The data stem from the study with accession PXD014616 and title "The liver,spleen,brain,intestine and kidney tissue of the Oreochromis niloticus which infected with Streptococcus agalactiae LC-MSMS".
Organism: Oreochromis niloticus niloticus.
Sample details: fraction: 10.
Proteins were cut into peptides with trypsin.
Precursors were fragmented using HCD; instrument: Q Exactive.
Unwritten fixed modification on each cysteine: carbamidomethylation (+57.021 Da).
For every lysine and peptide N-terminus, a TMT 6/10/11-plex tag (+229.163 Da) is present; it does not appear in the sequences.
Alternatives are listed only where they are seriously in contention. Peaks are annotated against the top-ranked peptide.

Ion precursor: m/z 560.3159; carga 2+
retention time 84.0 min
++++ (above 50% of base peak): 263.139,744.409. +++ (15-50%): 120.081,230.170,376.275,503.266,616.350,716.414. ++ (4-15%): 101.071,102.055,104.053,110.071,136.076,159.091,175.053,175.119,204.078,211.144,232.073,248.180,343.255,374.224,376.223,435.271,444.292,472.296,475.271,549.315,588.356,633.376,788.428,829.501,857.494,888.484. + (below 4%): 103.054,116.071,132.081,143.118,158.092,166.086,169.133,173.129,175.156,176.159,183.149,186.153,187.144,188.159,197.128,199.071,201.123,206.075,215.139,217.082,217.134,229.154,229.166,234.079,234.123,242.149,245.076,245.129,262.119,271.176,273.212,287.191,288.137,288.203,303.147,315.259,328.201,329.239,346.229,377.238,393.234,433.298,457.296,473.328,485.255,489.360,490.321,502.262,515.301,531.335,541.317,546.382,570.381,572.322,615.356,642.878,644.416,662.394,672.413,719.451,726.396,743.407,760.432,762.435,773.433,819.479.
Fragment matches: y1+ +F at 166.086, y2+ +P at 263.139, y3+ +L at 376.223, b1+ +G at 287.191, b2+ +S at 374.224, b3+ +E at 503.266, b4+ +L at 616.350, b5+ +Q at 744.409, b6+ +L at 857.494, y2-H2O+ at 245.129, b3-H2O+ at 485.255, b5-H2O+ at 726.396, a2+ at 346.229, a3+ at 475.271, a4+ at 588.356, a5+ at 716.414, a6+ at 829.501, int. LP-CO at 183.149, int. SE-H2O at 199.071, int. LP at 211.144, int. SE at 217.082, int. LQ at 242.149, immonium Q at 101.071, immonium E at 102.055, immonium F at 120.081, intact tag at 230.170
Peptide: GSELQLPF - firm, 99%
Modifications: only the fixed ones
Formula: C49[13C]4H83N10[15N]O15
Precursor mass error: -0.2 ppm
Matched intensity: 62%
Bond coverage: 7 of 7
Source protein: Pre-mRNA-processing-splicing factor 8 (PRPF8, I3JN21)
Location: 1901-1908
Observed mass: 1118.617 Da
Order not shown by the fragments: none